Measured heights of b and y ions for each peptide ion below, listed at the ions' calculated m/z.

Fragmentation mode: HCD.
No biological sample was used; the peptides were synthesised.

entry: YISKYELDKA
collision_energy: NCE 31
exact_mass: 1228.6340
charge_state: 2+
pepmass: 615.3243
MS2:
218.150  260 [y2+]
277.155  350 [b2+]
288.155  50 [y5++]
333.177  90 [y3+]
364.187  70 [b3+]
446.261  90 [y4+]
477.251  260 [y8++]
492.282  50 [b4+]
533.793  160 [y9++]
570.800  40 [b9++]
575.304  130 [y5+]
655.345  70 [b5+]
738.367  240 [y6+]
784.388  110 [b6+]
866.462  110 [y7+]
897.472  90 [b7+]
953.494  999 [y8+]
1012.499  220 [b8+]
1066.578  70 [y9+]

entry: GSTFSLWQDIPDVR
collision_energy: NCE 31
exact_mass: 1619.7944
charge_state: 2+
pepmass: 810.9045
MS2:
175.119  120 [y1+]
246.108  40 [b3+]
274.187  909 [y2+]
389.214  40 [y3+]
393.177  70 [b4+]
480.209  30 [b5+]
486.267  669 [y4+]
514.762  30 [y8++]
593.293  40 [b6+]
599.351  400 [y5+]
714.378  320 [y6+]
779.372  50 [b7+]
842.437  519 [y7+]
1028.516  999 [y8+]
1135.542  20 [b10+]
1141.600  250 [y9+]
1228.632  350 [y10+]
1375.700  50 [y11+]

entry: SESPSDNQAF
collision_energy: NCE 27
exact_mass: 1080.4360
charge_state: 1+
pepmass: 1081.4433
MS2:
166.086  20 [y1+]
217.082  20 [b2+]
304.114  40 [b3+]
365.182  40 [y3+]
401.167  20 [b4+]
479.225  60 [y4+]
488.199  30 [b5+]
603.226  80 [b6+]
717.269  200 [b7+]
778.337  999 [y7+]
845.327  380 [b8+]
865.369  430 [y8+]
916.364  340 [b9+]

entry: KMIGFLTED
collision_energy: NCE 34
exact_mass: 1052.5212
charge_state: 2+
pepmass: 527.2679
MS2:
134.045  999 [y1+]
260.143  132 [b2+]
263.087  415 [y2+]
364.135  358 [y3+]
373.227  509 [b3+]
396.228  75 [b7++]
430.248  75 [b4+]
477.219  113 [y4+]
577.317  509 [b5+]
690.401  377 [b6+]
791.448  264 [b7+]
920.491  113 [b8+]

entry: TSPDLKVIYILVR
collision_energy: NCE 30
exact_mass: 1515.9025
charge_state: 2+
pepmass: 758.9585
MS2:
175.119  90 [y1+]
189.087  60 [b2+]
274.187  20 [y2+]
387.271  30 [y3+]
401.167  60 [b4+]
500.355  20 [y4+]
502.337  40 [y8++]
514.251  60 [b5+]
558.879  120 [y9++]
616.392  40 [y10++]
642.346  20 [b6+]
663.419  200 [y5+]
664.919  999 [y11++]
708.435  120 [y12++]
741.414  100 [b7+]
776.503  360 [y6+]
854.498  20 [b8+]
875.571  500 [y7+]
1003.666  300 [y8+]
1116.750  100 [y9+]
1231.777  50 [y10+]
1328.830  100 [y11+]

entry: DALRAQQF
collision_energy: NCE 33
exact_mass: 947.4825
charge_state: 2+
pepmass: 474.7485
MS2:
166.086  999 [y1+]
187.071  310 [b2+]
294.145  40 [y2+]
300.155  30 [b3+]
456.257  260 [b4+]
527.294  120 [b5+]
649.342  180 [y5+]
655.352  779 [b6+]
762.426  250 [y6+]
783.411  380 [b7+]

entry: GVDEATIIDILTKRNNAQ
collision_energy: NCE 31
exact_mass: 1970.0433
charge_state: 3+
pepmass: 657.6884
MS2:
157.097  330 [b2+]
272.124  260 [b3+]
365.701  10 [y6++]
401.167  70 [b4+]
416.225  40 [y7++]
472.204  40 [b5+]
472.767  40 [y8++]
529.309  120 [y9++]
573.251  30 [b6+]
586.823  170 [y10++]
602.300  170 [y5+]
643.365  480 [y11++]
685.382  10 [b13++]
699.907  310 [y12++]
730.395  120 [y6+]
750.431  659 [y13++]
785.949  679 [y14++]
831.443  300 [y7+]
850.471  240 [y15++]
907.984  999 [y16++]
944.527  210 [y8+]
1057.611  70 [y9+]
1172.638  170 [y10+]
1285.722  130 [y11+]
1398.806  20 [y12+]

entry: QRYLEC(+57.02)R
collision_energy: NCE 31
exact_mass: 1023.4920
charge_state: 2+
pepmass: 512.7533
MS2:
175.119  290 [y1+]
285.167  140 [b2+]
335.150  999 [y2+]
448.724  90 [y6++]
464.192  220 [y3+]
561.314  110 [b4+]
577.276  160 [y4+]
690.357  679 [b5+]
740.340  370 [y5+]
850.388  100 [b6+]

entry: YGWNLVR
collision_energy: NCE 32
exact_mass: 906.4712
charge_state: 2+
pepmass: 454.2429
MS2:
175.119  300 [y1+]
221.092  100 [b2+]
274.187  140 [y2+]
387.271  160 [y3+]
407.171  20 [b3+]
501.314  589 [y4+]
521.214  10 [b4+]
687.394  430 [y5+]
744.415  999 [y6+]

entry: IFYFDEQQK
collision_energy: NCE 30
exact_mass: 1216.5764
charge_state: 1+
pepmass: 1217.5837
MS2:
261.160  999 [b2+]
403.230  300 [y3+]
424.223  779 [b3+]
532.273  989 [y4+]
647.299  579 [y5+]
794.368  460 [y6+]
815.361  340 [b6+]
957.431  859 [y7+]
1104.500  280 [y8+]